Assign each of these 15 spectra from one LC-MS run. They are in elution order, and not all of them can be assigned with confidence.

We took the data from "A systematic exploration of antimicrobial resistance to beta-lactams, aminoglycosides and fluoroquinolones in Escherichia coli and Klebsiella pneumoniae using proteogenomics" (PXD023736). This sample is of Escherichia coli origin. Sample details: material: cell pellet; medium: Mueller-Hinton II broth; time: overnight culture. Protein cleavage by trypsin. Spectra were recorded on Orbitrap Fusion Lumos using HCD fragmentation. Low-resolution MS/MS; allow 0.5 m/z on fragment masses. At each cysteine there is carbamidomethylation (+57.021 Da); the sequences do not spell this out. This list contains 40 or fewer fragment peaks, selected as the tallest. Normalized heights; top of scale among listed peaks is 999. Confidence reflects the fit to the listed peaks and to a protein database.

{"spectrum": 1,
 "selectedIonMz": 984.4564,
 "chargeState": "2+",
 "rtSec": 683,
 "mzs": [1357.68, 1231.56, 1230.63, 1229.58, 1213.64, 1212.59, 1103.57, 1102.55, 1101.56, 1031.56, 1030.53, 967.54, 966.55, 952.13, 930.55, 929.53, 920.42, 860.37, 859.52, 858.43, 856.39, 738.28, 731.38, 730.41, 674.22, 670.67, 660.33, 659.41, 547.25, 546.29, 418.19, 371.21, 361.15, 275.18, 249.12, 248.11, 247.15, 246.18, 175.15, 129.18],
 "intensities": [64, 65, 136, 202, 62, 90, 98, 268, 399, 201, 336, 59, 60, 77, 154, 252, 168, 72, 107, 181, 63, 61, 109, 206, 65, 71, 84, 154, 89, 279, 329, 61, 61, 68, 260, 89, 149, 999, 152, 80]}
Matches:
- M(ox)TSCNQQATAQALKGDAR via the M+1 peak (highly likely, 90%)
Theoretical neutral mass: 1965.8997 Da
Protein: Phosphate starvation-inducible protein PsiF (psiF, P0AFM4)
Assigned peaks: 175.15: y1 | 246.18: y2 | 249.12: b2 | 361.15: y3 | 418.19: y4 | 546.29: y5 | 547.25: y5 iso1 | 659.41: y6 | 660.33: y6 iso1 | 730.41: y7 | 731.38: y7 iso1 | 738.28: b6 | 858.43: y8 | 859.52: y8 iso1 | 920.42: b8-NH3 | 929.53: y9 | 930.55: y9 iso1 | 1030.53: y10 | 1031.56: y10 iso1 | 1101.56: y11 | 1102.55: y11 iso1 | 1212.59: y12-NH3 | 1213.64: y12-NH3 iso1 | 1229.58: y12 | 1230.63: y12 iso1 | 1357.68: y13

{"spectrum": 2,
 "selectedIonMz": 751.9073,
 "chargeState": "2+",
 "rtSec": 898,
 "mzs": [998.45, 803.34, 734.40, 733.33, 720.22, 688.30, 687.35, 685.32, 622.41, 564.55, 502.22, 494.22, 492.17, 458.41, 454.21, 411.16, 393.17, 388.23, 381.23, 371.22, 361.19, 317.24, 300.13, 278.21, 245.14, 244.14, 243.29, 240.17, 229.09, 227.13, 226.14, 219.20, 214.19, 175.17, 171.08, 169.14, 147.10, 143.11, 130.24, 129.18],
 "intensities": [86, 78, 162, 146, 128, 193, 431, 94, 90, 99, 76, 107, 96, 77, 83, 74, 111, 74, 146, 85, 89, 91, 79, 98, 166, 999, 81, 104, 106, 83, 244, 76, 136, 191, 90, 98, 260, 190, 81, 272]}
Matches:
- AAAM(ox)ANKELQTIPK via the M+1 peak (almost certain, 99%)
Theoretical neutral mass: 1500.7970 Da
Protein: Aspartate ammonia-lyase (aspA, Q8XDS0)
Assigned peaks: 129.18: y1-H2O | 143.11: b2 | 147.10: y1 | 214.19: b3 | 226.14: y2-H2O | 244.14: y2 | 361.19: b4 | 458.41: y4 | 803.34: b8

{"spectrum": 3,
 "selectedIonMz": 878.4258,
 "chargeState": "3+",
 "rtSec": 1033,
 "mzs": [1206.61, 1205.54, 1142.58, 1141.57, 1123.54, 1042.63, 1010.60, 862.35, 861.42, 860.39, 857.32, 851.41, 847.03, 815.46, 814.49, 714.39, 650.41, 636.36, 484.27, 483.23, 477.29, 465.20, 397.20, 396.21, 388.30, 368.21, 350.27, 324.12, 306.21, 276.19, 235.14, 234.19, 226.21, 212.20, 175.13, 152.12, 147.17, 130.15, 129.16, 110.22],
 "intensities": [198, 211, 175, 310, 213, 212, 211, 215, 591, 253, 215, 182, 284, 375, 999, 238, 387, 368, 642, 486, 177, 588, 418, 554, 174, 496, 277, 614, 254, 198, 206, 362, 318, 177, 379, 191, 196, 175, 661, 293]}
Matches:
- ADHPKPDSLISEHPTAQEAM(ox)DAKK via the M+1 peak (about even, 60%)
Assigned peaks: 110.22: immonium H | 129.16: y1-H2O | 147.17: y1 | 306.21: b3-H2O | 324.12: b3 | 714.39: b13²⁺ | 1042.63: y19²⁺ | 1205.54: y11 | 1206.61: y11 iso1

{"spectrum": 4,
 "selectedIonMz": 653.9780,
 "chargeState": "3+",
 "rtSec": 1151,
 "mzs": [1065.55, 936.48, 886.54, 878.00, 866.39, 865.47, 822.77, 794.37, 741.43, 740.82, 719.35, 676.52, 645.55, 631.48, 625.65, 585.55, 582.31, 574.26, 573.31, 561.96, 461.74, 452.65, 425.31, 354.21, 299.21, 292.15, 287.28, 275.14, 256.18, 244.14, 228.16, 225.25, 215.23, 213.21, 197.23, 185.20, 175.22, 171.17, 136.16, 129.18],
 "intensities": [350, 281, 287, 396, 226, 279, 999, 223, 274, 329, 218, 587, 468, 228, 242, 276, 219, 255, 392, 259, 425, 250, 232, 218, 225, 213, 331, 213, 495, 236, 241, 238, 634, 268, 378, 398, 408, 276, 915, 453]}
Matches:
- STQYETQGYTIN(deam)NAGRR (highly likely, 85%)
- STQYETQGYTINN(deam)AGRR (less likely, 10%)
These differ only in where the modification sits.
Theoretical neutral mass: 1958.9082 Da
Protein: Hydrogenase-1 large chain (hyaB, P0ACD8)
Assigned peaks (first sequence): 136.16: immonium Y | 171.17: b2-H2O | 175.22: y1 | 287.28: y5²⁺ | 299.21: b3-H2O | 561.96: y10²⁺ | 573.31: y5 | 676.52: y12²⁺ | 740.82: y13²⁺ | 822.77: y14²⁺ | 886.54: y15²⁺ | 1065.55: y9

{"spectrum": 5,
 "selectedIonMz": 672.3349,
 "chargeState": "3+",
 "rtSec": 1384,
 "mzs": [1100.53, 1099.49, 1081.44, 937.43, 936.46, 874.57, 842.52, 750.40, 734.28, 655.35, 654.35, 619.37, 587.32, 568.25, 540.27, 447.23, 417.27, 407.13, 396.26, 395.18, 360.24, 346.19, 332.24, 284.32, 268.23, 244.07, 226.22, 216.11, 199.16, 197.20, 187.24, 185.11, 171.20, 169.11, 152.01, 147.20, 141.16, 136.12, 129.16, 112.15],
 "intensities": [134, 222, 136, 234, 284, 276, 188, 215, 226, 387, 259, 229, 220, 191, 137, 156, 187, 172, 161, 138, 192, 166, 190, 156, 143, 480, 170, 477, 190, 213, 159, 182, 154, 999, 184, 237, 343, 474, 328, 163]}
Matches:
- APVPVYAHVSM(ox)IN(deam)GDDGKK (highly likely, 90%)
Theoretical neutral mass: 2013.9830 Da
Protein: Glutamate--tRNA ligase (gltX, Q8XBN2)
Assigned peaks: 129.16: y1-H2O | 136.12: immonium Y | 141.16: a2 | 147.20: y1 | 169.11: b2 | 268.23: b3 | 332.24: y3 | 447.23: y4 | 619.37: y6 | 734.28: y7 | 842.52: b16²⁺ | 874.57: y16²⁺ | 1081.44: y10

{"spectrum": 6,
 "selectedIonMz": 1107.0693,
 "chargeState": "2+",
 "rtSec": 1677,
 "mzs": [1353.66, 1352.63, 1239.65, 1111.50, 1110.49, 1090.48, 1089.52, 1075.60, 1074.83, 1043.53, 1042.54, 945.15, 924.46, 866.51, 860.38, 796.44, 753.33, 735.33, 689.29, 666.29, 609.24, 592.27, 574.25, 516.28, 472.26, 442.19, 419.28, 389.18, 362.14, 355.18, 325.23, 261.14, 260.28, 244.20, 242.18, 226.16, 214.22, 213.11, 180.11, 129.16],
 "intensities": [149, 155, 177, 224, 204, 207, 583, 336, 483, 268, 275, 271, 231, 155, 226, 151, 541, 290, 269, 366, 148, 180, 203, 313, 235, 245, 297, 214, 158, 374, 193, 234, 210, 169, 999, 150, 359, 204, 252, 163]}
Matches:
- IM(ox)AGIDKDIEGEARPQPDIK via the M+1 peak (highly likely, 90%)
Theoretical neutral mass: 2211.1205 Da
Protein: Energy-dependent translational throttle protein EttA (ettA, P0A9W4)
Assigned peaks: 129.16: y1-H2O | 242.18: y2-H2O | 260.28: y2 | 261.14: b2 | 389.18: b4 | 472.26: y4 | 860.38: b8 | 924.46: y8 | 1110.49: y10 | 1239.65: y11 | 1352.63: y12 | 1353.66: y12 iso1

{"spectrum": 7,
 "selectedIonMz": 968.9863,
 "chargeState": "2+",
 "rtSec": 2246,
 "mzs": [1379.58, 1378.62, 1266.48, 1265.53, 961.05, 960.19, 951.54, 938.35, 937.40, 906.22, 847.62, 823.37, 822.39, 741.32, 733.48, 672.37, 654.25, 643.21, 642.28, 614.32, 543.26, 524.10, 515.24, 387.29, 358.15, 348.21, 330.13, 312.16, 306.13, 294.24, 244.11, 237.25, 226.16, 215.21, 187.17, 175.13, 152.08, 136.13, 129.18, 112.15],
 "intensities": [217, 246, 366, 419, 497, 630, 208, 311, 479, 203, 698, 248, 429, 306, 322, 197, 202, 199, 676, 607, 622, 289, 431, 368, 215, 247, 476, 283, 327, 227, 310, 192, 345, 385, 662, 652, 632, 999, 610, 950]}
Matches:
- TLTDKLTNIDNTW(kyn)NQR (less likely, 35%)
Assigned peaks: 175.13: y1 | 187.17: a2 | 215.21: b2 | 654.25: b6-H2O | 672.37: b6 | 822.39: y6 | 823.37: y6 iso1 | 937.40: y7 | 938.35: y7 iso1 | 960.19: precursor-H2O²⁺ | 1265.53: y10 | 1266.48: y10 iso1 | 1378.62: y11 | 1379.58: y11 iso1

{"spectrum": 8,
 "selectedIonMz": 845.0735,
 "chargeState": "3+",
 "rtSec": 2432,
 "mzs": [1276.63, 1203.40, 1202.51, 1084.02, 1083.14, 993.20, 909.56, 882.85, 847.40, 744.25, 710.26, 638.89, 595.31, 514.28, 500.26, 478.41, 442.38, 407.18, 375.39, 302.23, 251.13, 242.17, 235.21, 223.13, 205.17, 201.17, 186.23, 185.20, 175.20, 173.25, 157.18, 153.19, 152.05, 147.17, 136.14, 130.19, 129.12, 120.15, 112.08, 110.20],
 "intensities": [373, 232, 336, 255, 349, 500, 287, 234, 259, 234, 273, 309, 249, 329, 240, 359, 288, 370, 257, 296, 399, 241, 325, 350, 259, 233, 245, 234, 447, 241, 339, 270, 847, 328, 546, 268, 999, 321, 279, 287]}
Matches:
- FGVPM(ox)GYGGPHAAFFAAKDEYKR via the M+1 peak (highly likely, 85%)
Theoretical neutral mass: 2531.2056 Da
Protein: Glycine dehydrogenase (decarboxylating) (gcvP, Q8XD33)
Assigned peaks: 110.20: immonium H | 120.15: immonium F | 136.14: immonium Y | 157.18: y1-H2O | 175.20: y1 | 201.17: b4²⁺ | 205.17: b2 | 595.31: y4 | 710.26: y5 | 882.85: y16²⁺ | 909.56: y7 | 993.20: y18²⁺

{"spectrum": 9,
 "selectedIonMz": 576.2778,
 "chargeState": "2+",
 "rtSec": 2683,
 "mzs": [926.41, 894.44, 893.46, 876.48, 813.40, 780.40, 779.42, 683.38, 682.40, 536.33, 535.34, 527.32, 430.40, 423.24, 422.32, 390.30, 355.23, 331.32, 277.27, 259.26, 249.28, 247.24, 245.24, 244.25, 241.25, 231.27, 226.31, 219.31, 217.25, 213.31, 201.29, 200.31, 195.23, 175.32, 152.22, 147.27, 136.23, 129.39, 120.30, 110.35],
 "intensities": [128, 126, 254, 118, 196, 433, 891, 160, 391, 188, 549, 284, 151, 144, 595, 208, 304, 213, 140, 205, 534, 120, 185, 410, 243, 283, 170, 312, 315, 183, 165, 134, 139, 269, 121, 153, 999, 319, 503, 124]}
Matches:
- EENPFLGW(kyn)R (highly likely, 90%)
Theoretical neutral mass: 1150.5407 Da
Protein: Phosphoenolpyruvate-protein phosphotransferase (ptsI, P08839)
Assigned peaks: 120.30: immonium F | 231.27: a2 | 241.25: b2-H2O | 259.26: b2 | 355.23: b3-H2O | 390.30: y6²⁺ | 422.32: y3 | 423.24: y3 iso1 | 535.34: y4 | 536.33: y4 iso1 | 682.40: y5 | 683.38: y5 iso1 | 779.42: y6 | 780.40: y6 iso1 | 876.48: y7-NH3 | 893.46: y7 | 894.44: y7 iso1

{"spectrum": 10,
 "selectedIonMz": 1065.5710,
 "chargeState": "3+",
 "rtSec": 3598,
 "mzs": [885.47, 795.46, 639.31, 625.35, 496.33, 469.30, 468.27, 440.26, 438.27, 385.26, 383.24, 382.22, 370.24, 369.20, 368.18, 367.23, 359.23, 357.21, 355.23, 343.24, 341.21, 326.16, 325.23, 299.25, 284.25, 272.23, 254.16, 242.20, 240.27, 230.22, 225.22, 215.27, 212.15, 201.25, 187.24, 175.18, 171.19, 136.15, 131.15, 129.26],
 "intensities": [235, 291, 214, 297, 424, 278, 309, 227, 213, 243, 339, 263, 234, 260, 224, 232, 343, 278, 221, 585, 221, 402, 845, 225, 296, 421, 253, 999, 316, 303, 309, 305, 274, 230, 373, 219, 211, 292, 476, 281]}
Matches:
- LQTLGLTQGTVVTISAEGEDEQKAVEHLVK via the M+1 peak (about even, 55%)
Assigned peaks: 242.20: b2 | 325.23: b3-H2O | 341.21: y3-H2O | 343.24: b3 | 359.23: y3 | 438.27: b4-H2O | 496.33: y4 | 625.35: y5 | 795.46: y7

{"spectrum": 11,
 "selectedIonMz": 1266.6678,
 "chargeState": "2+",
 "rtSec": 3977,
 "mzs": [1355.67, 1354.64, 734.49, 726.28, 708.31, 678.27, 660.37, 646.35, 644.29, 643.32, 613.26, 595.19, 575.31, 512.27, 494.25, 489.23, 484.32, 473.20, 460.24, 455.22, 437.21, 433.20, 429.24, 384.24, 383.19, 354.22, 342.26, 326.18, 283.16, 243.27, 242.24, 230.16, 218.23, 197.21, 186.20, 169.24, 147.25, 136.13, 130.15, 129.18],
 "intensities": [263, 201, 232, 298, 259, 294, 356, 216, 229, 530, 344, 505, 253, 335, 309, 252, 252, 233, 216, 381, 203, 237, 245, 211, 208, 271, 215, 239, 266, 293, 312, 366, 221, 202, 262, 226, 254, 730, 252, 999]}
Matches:
- SGKSELEAFEVALENVRPTVEVK via the M+1 peak (less likely, 25%)
- SGKSELEAFEVALEN(deam)VRPTVEVK (less likely, 5%)
A deamidated peptide is hard to tell from a heavier isotope of the unmodified one.
Assigned peaks (first sequence): 129.18: y1-H2O | 147.25: y1 | 342.26: b4-H2O | 489.23: b5 | 575.31: y5 | 678.27: y12²⁺ | 1354.64: y12

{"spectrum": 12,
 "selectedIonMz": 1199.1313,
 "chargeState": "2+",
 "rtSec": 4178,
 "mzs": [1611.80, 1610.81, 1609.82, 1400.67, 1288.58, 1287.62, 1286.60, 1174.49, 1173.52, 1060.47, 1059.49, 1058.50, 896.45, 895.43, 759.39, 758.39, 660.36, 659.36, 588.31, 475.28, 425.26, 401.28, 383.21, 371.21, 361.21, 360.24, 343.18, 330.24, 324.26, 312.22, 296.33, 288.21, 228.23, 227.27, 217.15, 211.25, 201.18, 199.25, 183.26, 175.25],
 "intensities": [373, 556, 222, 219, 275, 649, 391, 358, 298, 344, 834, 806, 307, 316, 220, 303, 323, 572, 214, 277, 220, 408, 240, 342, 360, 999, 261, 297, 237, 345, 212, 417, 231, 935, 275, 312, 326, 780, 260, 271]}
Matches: no peptide assigned

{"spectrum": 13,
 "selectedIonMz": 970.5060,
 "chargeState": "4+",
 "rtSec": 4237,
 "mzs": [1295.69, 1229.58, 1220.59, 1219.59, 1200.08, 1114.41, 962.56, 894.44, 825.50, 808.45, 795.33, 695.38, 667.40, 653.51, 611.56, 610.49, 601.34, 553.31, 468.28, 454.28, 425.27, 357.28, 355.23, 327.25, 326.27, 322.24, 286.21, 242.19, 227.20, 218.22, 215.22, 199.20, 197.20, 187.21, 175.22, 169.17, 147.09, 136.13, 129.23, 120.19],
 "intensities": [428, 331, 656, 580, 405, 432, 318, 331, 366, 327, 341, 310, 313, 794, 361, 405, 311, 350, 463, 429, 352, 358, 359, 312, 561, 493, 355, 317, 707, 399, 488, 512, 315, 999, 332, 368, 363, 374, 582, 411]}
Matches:
- AGLNEINLPELQAGSSIM(ox)PAKVNPVVPEVVNQVCFK via the M+1 peak (less likely, 25%)
- AGLN(deam)EINLPELQAGSSIM(ox)PAKVNPVVPEVVNQVCFK (less likely, 20%)
- AGLNEINLPELQ(deam)AGSSIM(ox)PAKVNPVVPEVVNQVCFK (less likely, 15%)
- AGLNEIN(deam)LPELQAGSSIM(ox)PAKVNPVVPEVVNQVCFK (less likely, 15%)
A deamidated peptide is hard to tell from a heavier isotope of the unmodified one.
Assigned peaks (first sequence): 120.19: immonium F | 129.23: b2 or y1-H2O | 147.09: y1 | 242.19: b3 | 454.28: y3 | 553.31: y4 | 610.49: y10²⁺ | 795.33: y6 | 825.50: b8 | 894.44: y7 | 1219.59: y10 | 1229.58: y22²⁺

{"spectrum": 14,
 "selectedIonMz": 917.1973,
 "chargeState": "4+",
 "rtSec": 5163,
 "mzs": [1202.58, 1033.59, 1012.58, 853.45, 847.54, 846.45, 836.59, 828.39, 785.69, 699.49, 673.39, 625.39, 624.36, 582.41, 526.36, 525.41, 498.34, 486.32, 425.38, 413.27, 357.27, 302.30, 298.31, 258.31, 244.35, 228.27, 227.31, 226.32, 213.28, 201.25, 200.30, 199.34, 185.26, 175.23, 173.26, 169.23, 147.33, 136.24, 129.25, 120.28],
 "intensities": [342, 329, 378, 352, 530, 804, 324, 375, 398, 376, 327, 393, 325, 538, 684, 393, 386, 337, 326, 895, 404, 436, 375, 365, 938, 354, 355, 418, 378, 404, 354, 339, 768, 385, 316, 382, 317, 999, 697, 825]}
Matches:
- KLAEVTGFPCVPAEDLIEATSDCGAYVM(ox)VHGALK via the M+1 peak (about even, 60%)
Assigned peaks: 120.28: immonium F | 129.25: y1-H2O | 136.24: immonium Y | 147.33: y1 | 525.41: y5 | 624.36: y6 | 699.49: b7 | 846.45: b8 | 847.54: b8 iso1 | 1033.59: y9 | 1202.58: b11

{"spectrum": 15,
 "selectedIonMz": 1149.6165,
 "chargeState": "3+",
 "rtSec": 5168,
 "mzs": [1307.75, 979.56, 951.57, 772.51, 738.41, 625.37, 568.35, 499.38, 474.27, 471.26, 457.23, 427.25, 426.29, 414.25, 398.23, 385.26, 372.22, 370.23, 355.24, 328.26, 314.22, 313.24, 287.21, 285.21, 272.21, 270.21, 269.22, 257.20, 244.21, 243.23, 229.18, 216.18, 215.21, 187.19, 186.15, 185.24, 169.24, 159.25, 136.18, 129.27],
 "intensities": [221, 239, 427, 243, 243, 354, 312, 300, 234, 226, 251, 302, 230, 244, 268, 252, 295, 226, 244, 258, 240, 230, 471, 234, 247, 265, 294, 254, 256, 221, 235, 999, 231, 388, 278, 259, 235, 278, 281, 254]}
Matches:
- NTAIGAGAGALGGAVLTDGSTLGTLGGAAVGGVIGHQVGK via the M+1 peak (about even, 55%)
Assigned peaks: 186.15: y2-H2O | 187.19: y2-NH3 | 216.18: b2 or y4²⁺ | 229.18: b5²⁺ | 269.22: b3-H2O | 287.21: b3 | 313.24: y6²⁺ | 372.22: a4 | 414.25: y4-NH3 | 457.23: b5 | 568.35: y5 | 625.37: y6 | 738.41: y7 | 951.57: y10